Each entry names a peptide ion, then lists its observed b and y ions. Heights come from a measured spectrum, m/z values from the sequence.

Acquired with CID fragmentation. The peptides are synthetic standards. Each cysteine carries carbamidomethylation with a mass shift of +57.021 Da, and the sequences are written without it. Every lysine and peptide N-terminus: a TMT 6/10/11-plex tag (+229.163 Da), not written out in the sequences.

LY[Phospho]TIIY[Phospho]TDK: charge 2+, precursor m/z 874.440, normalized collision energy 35
BEGIN PEAKS
343.25/9 b1
376.28/57 y1
491.30/5 y2
586.28/14 b2
592.35/14 y3
687.33/10 b3
800.42/55 b4
835.38/100 y4
913.50/24 b5
948.46/42 y5
1061.55/13 y6
1156.53/8 b6
1162.60/15 y7
1257.58/3 b7
1372.60/41 b8
1405.63/6 y8
END PEAKS

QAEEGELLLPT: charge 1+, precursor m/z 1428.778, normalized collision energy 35
BEGIN PEAKS
558.31/4 b3
687.35/6 b4
744.37/3 b5
873.42/23 b6
986.50/41 b7
1071.56/4 y10
1099.58/83 b8
1212.67/100 b9
1309.72/2 b10
END PEAKS

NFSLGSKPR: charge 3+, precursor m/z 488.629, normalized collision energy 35
BEGIN PEAKS
175.12/6 y1
272.17/16 y2
315.22/3 y3^2+
344.21/11 b1
358.73/3 y4^2+
387.25/5 y5^2+
443.79/6 y6^2+
491.28/2 b2
560.84/17 y8^2+
578.31/14 b3
596.86/100 b7^2+
645.38/19 b8^2+
691.40/6 b4
716.46/2 y4
748.42/5 b5
773.48/5 y5
835.45/3 b6
END PEAKS

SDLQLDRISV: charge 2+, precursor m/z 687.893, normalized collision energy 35
BEGIN PEAKS
317.20/6 b1
432.23/72 b2
474.30/74 y4
529.30/60 b7^2+
545.31/13 b3
585.84/13 b8^2+
589.33/6 y5
629.35/25 b9^2+
673.37/32 b4
702.41/8 y6
786.46/19 b5
830.47/8 y7
901.48/100 b6
943.56/92 y8
1058.58/9 y9
END PEAKS